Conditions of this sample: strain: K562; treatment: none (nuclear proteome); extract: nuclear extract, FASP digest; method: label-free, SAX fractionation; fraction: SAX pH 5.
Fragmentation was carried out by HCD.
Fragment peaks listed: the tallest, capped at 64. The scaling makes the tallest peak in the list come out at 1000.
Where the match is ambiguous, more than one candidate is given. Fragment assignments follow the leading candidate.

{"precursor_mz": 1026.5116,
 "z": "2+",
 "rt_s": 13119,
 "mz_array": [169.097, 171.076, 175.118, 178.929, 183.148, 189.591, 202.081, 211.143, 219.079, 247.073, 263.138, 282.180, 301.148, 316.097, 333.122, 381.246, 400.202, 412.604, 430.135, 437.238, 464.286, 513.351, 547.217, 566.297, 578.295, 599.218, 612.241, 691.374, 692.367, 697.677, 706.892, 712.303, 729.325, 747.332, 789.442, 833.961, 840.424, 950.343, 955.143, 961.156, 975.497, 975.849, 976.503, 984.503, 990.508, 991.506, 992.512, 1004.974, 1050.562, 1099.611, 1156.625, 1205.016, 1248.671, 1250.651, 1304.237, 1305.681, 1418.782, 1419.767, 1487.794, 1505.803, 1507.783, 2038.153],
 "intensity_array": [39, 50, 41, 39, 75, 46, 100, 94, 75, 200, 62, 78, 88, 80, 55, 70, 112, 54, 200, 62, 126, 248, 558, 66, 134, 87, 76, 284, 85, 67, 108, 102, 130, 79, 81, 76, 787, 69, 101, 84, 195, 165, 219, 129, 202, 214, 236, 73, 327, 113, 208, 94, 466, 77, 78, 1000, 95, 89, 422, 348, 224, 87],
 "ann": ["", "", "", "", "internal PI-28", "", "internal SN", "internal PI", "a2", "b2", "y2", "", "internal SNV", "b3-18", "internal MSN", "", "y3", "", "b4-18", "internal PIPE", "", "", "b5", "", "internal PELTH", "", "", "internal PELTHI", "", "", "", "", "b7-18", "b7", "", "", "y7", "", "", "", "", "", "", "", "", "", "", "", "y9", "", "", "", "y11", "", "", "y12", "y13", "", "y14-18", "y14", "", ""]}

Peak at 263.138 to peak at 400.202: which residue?
Between the peaks lies a gap of 137.064, matching histidine (H), for which the residue mass is 137.059.

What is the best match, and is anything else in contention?
DMSNVSLGPTPIPELTHIM (confident, 99%)